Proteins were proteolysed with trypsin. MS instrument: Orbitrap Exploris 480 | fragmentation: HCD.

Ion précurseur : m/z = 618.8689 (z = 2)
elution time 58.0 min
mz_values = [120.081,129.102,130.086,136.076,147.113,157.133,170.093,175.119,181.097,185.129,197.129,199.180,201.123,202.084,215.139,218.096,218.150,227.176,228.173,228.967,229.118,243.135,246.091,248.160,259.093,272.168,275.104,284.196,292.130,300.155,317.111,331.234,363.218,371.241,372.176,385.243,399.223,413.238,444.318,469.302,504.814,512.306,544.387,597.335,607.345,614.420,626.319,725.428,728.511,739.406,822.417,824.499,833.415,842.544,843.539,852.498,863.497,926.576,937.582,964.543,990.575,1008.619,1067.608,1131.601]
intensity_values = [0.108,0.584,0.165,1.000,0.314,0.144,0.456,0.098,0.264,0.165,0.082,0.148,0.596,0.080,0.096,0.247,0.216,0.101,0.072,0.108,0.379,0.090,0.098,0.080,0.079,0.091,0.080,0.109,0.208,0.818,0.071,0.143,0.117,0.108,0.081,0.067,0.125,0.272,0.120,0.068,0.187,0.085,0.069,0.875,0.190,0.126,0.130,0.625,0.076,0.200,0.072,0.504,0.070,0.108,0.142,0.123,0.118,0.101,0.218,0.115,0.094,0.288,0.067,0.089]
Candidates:
1. DIALVKPEVPR 99%
PTMs: none
Formula: C56H97N15O16
Calculated monoisotopic mass: 1235.7238 Da
Precursor mass error: -0.4 ppm
Bond coverage: 8 of 10
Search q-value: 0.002
Cleavage: one end was not made by the enzyme
Peak labels:
internal IA-28: 157.133
y1: 175.119
internal IA: 185.129
internal VP: 197.129
a2: 201.123
internal VK: 228.173
b2: 229.118
y2: 272.168
internal ALV: 284.196
b3: 300.155
y6^2+: 363.218
y3: 371.241
a4: 385.243
b4: 413.238
y9^2+: 504.814
b5: 512.306
y5: 597.335
y6: 725.428
y7: 824.499
y8: 937.582
y9: 1008.619